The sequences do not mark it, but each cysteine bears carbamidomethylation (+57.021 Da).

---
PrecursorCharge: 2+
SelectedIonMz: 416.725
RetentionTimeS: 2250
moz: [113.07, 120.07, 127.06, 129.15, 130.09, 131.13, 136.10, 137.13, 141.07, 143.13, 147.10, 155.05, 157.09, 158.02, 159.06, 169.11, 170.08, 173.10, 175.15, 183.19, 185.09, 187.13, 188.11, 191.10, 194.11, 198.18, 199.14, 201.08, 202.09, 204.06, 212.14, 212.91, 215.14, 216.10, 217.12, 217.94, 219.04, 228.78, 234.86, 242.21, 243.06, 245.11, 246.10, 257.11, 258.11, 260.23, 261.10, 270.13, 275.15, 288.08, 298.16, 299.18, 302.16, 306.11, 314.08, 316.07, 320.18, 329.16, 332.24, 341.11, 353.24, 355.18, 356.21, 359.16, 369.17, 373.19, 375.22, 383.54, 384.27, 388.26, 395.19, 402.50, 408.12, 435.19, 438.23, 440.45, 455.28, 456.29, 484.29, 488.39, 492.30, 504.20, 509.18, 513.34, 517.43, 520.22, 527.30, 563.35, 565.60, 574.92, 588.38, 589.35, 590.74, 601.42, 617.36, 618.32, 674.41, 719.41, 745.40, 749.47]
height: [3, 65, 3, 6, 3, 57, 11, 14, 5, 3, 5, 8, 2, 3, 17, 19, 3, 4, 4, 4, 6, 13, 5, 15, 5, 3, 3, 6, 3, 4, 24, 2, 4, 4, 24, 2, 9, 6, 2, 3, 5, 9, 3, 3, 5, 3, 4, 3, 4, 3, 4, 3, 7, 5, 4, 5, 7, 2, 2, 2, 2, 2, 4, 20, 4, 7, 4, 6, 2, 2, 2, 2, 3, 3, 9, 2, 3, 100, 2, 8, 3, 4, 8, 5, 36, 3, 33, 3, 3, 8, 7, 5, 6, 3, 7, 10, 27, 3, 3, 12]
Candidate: SAFAPFGK[Label:13C(6)15N(2)]
Reliability: 99%
Share of listed intensity explained: 47%; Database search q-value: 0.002; Protein: Nucleolysin TIAR (TIAL1, Q01085); Location: 115-122; Protein's organism: Homo sapiens; Measured neutral mass: 831.435 Da; Residues the ladder does not order: P5-F6
Identified fragments: 155.05: y1, 212.14: y2, 456.29: y4, 527.30: y5, 674.41: y6, 745.40: y7, 159.06: b2, 306.11: b3, 137.13: y1-H2O, 194.11: y2-H2O, 438.23: y4-H2O, 141.07: b2-H2O, 288.08: b3-H2O, 131.13: a2, 359.16: y3 or b4-H2O, 120.07: imm F

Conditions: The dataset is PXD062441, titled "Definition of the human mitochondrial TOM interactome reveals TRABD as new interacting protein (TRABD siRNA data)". The sample comes from Homo sapiens. Digestion enzyme: trypsin. The measurements used Orbitrap Ascend as the mass spectrometer and HCD for fragmentation. Fragment tolerance: 0.5 m/z.